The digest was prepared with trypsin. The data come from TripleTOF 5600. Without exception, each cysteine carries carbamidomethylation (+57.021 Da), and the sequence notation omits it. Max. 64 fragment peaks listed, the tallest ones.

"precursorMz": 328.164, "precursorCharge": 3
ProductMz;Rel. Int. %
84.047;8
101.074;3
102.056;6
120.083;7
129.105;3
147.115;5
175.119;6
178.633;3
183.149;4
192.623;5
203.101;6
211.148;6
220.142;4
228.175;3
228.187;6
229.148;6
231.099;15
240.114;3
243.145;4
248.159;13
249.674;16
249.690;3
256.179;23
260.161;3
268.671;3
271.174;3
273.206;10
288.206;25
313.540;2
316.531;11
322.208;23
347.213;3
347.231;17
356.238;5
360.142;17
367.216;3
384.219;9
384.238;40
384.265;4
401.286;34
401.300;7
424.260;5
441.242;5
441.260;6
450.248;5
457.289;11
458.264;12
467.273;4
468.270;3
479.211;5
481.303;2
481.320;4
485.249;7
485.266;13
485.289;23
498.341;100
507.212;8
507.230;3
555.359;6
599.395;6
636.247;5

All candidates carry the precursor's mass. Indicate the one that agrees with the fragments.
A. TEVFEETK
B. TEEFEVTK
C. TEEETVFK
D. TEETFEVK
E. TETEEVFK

TEEFEVTK, choice B. Count of matched b and y ions: 3 for A, 6 for B, 3 for C, 3 for D and 2 for E.

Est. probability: 99%
Explained peaks:
* 147.115 = y1+
* 248.159 = y2+
* 347.231 = y3+
* 231.099 = b2+
* 360.142 = b3+
* 507.212 = b4+
* 458.264 = y4-H2O+
* 203.101 = a2+
* 102.056 = immonium E
* 120.083 = immonium F